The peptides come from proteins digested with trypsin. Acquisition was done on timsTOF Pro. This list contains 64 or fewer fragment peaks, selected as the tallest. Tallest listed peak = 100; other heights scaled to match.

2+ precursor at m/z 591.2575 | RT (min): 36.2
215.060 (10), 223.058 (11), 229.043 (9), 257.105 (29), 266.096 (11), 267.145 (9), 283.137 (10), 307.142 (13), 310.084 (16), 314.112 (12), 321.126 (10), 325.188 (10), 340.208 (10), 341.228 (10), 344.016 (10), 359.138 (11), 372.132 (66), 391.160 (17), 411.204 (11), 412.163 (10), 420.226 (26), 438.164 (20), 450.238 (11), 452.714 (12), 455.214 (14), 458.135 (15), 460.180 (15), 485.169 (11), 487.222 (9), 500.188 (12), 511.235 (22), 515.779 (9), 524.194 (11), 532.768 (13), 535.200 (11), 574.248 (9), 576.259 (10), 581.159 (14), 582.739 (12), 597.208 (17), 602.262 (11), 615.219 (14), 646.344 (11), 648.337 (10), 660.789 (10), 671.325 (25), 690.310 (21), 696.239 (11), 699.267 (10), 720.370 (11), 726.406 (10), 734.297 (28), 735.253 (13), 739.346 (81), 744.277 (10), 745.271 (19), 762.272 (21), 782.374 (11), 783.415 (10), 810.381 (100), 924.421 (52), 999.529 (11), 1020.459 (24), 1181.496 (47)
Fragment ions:
| m/z | ion |
|---|---|
| 307.142 | y2 |
| 420.226 | y3 |
| 739.346 | y6 |
| 810.381 | y7 |
| 924.421 | y8 |
| 511.235 | y9^2 |
| 372.132 | b3 |
| 500.188 | b5 |
| 615.219 | b6 |
| 597.208 | b6-18 |
| 744.277 | b7-18 |
| 745.271 | b7-17 |
| 582.739 | p-17^2 |
| 1181.496 | p |
| 283.137 | internal PNA |
| 391.160 | internal AGDF |
Rank 1: C(cam)PNAGDFLC(cam)K
Estimated confidence: confident
Precursor error: -0.1 ppm
Matched intensity: 46%
Bond coverage: 8 of 9
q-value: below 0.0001
Observed mass: 1180.500 Da
Order not shown by the fragments: C9-K10